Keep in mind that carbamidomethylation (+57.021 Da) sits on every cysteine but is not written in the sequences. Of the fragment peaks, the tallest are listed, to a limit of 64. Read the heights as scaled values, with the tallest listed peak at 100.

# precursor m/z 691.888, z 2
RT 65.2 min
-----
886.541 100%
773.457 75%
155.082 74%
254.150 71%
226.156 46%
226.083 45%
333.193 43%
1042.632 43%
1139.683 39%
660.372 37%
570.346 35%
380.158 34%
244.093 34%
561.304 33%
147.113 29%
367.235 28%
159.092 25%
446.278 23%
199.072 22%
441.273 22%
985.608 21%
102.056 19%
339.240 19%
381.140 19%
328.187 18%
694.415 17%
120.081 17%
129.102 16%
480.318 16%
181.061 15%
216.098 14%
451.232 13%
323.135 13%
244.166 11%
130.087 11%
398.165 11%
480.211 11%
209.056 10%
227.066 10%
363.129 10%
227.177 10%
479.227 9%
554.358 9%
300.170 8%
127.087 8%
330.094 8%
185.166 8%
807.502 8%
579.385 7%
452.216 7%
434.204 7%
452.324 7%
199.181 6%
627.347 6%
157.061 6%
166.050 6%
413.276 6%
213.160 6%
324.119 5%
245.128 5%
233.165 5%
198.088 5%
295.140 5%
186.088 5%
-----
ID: ENPGVILVDLWK (almost certain)
Molecular formula: C65H103N15O18
Theoretical neutral mass: 1381.7606 Da
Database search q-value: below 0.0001
Protein's organism: Gibberella zeae
Residues whose order the peaks leave open: E1-N2
Peak annotations: 102.056: a1, 127.087: int PG-CO, 129.102: y1-H2O, 130.087: y1-NH3, 147.113: y1, 155.082: int PG, 159.092: imm. W, 185.166: int VI-CO, 199.181: int IL-CO, 213.160: int VI, 216.098: a2, 226.083: b2-H2O, 227.066: b2-NH3, 227.177: int IL, 244.093: b2, 254.150: int PGV, 300.170: int LW, 323.135: b3-H2O, 324.119: b3-NH3, 328.187: int LVD, 333.193: y2, 367.235: int PGVI, 380.158: b4-H2O, 381.140: b4-NH3, 398.165: b4, 441.273: int ILVD, 446.278: y3, 479.227: b5-H2O, 480.211: b5-NH3, 480.318: int PGVIL, 561.304: y4, 570.346: y10²⁺, 579.385: int PGVILV, 660.372: y5, 773.457: y6, 886.541: y7, 985.608: y8, 1042.632: y9, 1139.683: y10

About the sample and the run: The sample was prepared from Fusarium graminearum. Sample conditions: extract: stress granule-enriched fraction. Cleavage enzyme: trypsin. MS instrument: Q Exactive.